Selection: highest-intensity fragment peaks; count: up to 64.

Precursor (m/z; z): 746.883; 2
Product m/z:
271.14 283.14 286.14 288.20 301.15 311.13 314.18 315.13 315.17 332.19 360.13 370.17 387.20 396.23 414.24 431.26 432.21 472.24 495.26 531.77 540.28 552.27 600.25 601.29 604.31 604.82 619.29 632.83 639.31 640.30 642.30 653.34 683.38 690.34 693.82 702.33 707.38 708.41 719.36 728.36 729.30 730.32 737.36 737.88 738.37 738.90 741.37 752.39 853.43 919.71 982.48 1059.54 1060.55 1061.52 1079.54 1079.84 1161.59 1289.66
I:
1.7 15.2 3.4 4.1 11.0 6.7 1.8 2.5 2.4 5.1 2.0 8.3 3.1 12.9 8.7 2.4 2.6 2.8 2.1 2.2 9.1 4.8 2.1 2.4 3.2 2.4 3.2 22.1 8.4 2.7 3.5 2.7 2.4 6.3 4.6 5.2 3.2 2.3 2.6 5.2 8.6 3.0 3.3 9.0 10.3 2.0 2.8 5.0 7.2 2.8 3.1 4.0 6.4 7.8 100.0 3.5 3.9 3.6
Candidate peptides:
1) LDGKPETLSGYQGK, firm
Share of listed intensity explained: 66%; Cleavages seen: 12 of 13; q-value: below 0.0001; Source protein: Glutathione peroxidase (MXAN_2389, Q1D9R4); Protein's organism: Myxococcus xanthus; Precursor neutral mass: 1491.751 Da
Labelled peaks:
* 1079.54 = y10
* 632.83 = y12²⁺
* 396.23 = b4-H2O
* 301.15 = int DGK
* 738.37 = precursor-NH3²⁺
* 540.28 = y10²⁺
* 737.88 = precursor-H2O²⁺
* 414.24 = b4
* 639.31 = y6
* 1061.52 = y10-H2O
* 853.43 = y8
* 690.34 = y13²⁺
* 332.19 = y3
* 752.39 = y7
* 552.27 = y5
* 1161.59 = b11
* 1289.66 = b12
* 286.14 = b3
* 604.31 = y11²⁺
* 982.48 = y9
* 741.37 = b7
* 315.17 = y3-NH3
* 495.26 = y4
* 314.18 = y3-H2O

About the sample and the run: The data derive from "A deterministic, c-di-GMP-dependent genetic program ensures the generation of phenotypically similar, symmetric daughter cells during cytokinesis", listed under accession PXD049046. The sample comes from Myxococcus xanthus. Experimental condition: material: cells; treatment: biotin 100 µM and cephalexin 35 µg/ml; time: 4 h; medium: 1% CTT liquid medium; extract: streptavidin enrichment of biotinylated proteins, on-bead tryptic digest. The peptides result from digestion with trypsin. Spectra were recorded on Orbitrap Exploris 480 using HCD fragmentation.